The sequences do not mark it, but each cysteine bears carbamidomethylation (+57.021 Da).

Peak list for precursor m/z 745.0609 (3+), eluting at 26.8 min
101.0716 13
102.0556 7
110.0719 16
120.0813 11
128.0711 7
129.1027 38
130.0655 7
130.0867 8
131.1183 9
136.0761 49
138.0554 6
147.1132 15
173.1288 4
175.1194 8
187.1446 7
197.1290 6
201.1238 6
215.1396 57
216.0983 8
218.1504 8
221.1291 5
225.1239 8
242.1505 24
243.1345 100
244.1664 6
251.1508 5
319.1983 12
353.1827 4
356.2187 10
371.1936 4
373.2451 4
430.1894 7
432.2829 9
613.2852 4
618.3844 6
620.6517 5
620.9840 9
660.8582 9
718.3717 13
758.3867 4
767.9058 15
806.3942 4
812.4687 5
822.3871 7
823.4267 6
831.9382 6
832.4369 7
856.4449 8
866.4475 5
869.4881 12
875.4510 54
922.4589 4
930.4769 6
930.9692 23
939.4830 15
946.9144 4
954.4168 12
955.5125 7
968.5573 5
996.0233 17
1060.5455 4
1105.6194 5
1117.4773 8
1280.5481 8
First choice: LEIQSQVDSQHVGHSVLTAKG
Posterior probability: 0.99
Modified residues: none
Calculated mass: 2232.1499 Da
Mass error: +4.9 ppm
Explained intensity: 59%
Taxon: Homo sapiens
Measured neutral mass: 2232.161 Da
Residues whose order the peaks leave open: S9-Q10, H14-G21
Matched peaks: 812.4687 is y8 | 869.4881 is y9 | 968.5573 is y10 | 1105.6194 is y11 | 660.8582 is y13 2+ | 718.3717 is y14 2+ | 767.9058 is y15 2+ | 831.9382 is y16 2+ | 875.4510 is y17 2+ | 939.4830 is y18 2+ | 996.0233 is y19 2+ | 1060.5455 is y20 2+ | 243.1345 is b2 | 356.2187 is b3 | 823.4267 is y16-NH3 2+ | 866.4475 is y17-H2O 2+ | 930.4769 is y18-H2O 2+ | 930.9692 is y18-NH3 2+ | 225.1239 is b2-H2O | 215.1396 is a2 | 216.0983 is internal-QS | 242.1505 is internal-IQ | 353.1827 is internal-EIQ-H2O | 371.1936 is internal-EIQ | 101.0716 is Q immonium | 102.0556 is E immonium | 110.0719 is H immonium | 832.4369 is y16 2+ M+1

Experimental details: Sample source (organism): Homo sapiens. Recorded for this sample: material: blood plasma. Frag. method: HCD.